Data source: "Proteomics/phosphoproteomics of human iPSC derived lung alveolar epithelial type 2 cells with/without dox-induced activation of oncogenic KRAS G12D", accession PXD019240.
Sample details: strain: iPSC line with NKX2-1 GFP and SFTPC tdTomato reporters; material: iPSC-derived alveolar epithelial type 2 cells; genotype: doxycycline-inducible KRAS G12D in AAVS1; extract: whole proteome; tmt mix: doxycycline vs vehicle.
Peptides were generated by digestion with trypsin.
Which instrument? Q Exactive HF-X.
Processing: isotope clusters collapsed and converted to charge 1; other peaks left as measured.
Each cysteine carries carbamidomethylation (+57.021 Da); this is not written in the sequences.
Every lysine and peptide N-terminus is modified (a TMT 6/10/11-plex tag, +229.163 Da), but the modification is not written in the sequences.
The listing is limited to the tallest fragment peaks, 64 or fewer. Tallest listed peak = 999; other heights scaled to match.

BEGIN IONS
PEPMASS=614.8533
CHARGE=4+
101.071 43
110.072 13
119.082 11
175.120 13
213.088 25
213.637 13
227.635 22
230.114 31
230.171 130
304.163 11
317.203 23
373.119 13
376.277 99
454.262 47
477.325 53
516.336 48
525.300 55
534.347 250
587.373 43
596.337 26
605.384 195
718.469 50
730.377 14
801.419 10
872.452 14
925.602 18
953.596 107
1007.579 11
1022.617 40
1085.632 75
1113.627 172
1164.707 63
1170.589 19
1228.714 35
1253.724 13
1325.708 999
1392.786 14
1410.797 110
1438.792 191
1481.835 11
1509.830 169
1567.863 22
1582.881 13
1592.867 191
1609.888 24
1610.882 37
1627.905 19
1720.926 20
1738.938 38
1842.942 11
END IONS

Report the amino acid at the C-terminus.
K, lysine.

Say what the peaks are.
376.277 is y1, 477.325 is y2, 534.347 is y3, 605.384 is y4, 718.469 is y5, 317.203 is b1, 454.262 is b2, 227.635 is b2(2+), 525.300 is b3, 596.337 is b4, 953.596 is b5, 1113.627 is b6, 1325.708 is b8, 1438.792 is b9, 1509.830 is b10, 1610.882 is b11, 1738.938 is b12, 516.336 is y3-H2O, 587.373 is y4-H2O, 1228.714 is y10-H2O, 1592.867 is b11-H2O, 1720.926 is b12-H2O, 925.602 is a5, 1085.632 is a6, 1410.797 is a9, 1481.835 is a10, 1582.881 is a11, 213.088 is int PD, 230.114 is int TQ, 373.119 is int CPD, 730.377 is int KCPD, 101.071 is imm Q, 110.072 is imm H, 230.171 is cleaved tag

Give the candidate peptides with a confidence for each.
SHAAKCPDIATQLAGTK
Posterior probability: 99%
Also possible: n/a

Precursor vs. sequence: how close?
The theoretical value, m/z 614.8529, yields a relative error of +0.6 ppm.

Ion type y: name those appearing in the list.
y1, y2, y3, y4 and y5.

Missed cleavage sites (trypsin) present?
The count is 1, after K5.

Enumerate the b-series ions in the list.
b1, b2, b3, b4, b5, b6, b8, b9, b10, b11 and b12.